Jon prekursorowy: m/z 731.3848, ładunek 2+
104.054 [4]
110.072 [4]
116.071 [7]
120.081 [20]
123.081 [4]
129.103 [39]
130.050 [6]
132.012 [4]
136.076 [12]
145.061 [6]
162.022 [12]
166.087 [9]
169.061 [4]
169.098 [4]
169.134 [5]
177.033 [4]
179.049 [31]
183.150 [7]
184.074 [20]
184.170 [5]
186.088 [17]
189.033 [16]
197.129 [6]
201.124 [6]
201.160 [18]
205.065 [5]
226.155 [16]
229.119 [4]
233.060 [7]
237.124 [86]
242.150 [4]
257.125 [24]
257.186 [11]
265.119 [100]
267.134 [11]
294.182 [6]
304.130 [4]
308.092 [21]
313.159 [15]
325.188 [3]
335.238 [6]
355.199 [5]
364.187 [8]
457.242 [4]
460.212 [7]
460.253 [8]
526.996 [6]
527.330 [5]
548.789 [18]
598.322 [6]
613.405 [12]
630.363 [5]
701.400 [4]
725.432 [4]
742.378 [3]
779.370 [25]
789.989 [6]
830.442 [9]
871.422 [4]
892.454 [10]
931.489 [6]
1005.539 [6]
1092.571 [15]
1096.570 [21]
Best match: GQAISLLPDRASAY [90%]
Modifications: none | Error: -5.0 ppm | Share of listed intensity explained: 15% | Protein match: Tetratricopeptide repeat protein 36 (Ttc36, Q8VBW8) | Precursor neutral mass: 1460.755 Da | Order not fixed by the main ion series: G1-Q2, P8-Y14
Ion assignments: 136.076 (Y immonium), 169.061 (b2-NH3), 186.088 (b2), 257.125 (b3), 457.242 (b5), 779.370 (y7), 892.454 (y8), 1005.539 (y9), 1092.571 (y10)

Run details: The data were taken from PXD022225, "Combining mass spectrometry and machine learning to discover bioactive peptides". This one is from Mus musculus. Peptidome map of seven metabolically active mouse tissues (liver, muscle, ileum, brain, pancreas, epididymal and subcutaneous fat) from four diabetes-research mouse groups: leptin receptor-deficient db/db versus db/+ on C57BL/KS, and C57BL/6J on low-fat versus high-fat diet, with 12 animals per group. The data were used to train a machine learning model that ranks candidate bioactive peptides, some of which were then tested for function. These are peptides measured without any protease digest. Method used for fragmentation: HCD.